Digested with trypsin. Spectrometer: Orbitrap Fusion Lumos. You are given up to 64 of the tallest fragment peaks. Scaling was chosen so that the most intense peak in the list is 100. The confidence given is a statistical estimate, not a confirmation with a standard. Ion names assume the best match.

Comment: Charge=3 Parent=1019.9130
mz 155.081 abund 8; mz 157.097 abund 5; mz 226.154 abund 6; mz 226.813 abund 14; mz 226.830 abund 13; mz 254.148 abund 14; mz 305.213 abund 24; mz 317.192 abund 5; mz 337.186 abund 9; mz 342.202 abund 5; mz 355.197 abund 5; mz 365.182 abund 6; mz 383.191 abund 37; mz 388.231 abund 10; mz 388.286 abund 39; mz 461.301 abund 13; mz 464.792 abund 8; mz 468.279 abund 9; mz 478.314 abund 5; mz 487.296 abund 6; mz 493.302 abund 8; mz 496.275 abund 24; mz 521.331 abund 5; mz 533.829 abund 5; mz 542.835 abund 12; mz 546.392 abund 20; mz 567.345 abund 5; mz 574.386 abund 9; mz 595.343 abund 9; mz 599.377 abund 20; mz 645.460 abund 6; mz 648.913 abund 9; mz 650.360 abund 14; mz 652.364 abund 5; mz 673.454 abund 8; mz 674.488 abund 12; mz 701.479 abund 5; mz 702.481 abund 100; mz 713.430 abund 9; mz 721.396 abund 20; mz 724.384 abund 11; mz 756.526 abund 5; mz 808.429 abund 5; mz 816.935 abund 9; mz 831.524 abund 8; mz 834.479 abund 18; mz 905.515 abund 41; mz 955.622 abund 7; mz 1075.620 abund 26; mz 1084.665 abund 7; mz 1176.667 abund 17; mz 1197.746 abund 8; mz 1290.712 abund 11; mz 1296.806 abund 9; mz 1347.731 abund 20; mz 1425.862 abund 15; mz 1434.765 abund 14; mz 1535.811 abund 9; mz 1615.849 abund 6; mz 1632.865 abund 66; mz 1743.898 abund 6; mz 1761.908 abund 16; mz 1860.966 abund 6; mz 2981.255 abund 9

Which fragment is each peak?
- y3 +AAR, 317.192
- y4 +A, 388.231
- y5 +V, 487.296
- y6 +Y, 650.360
- y7 +A, 721.396
- y8 +L, 834.479
- y9 +A, 905.515
- y11 +GI, 1075.620
- y12 +T, 1176.667
- y13 +N, 1290.712
- y14 +G, 1347.731
- y15 +S, 1434.765
- y16 +T, 1535.811
- y17 +P, 1632.865
- y17++, 816.935
- y18 +E, 1761.908
- y19 +V, 1860.966
- b2 +GV, 157.097
- b4 +LK(+304.21), 702.481
- b7 +PGV, 955.622
- b7++, 478.314
- b8 +E, 1084.665
- b8++, 542.835
- b9 +L, 1197.746
- b9++, 599.377
- b10 +V, 1296.806
- b10++, 648.913
- b11 +E, 1425.862
- b11++, 713.430
- y17-NH3, 1615.849
- y17-NH3++, 808.429
- y18-H2O, 1743.898
- b8-H2O++, 533.829
- a4, 674.488
- internal PG, 155.081
- internal PGV, 254.148
- internal VEL, 342.202
- internal PGVE, 383.191
- internal PGVEL, 496.275
- internal LK(+304.21), 546.392
- internal PGVELV, 595.343
- internal VLK(+304.21), 645.460
- cleaved tag, 305.213

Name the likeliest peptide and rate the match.
GVLK(+304.21)PGVELVEPTSGNTGIALAYVAAAR [very strong, 99%]

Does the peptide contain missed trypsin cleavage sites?
Zero missed sites.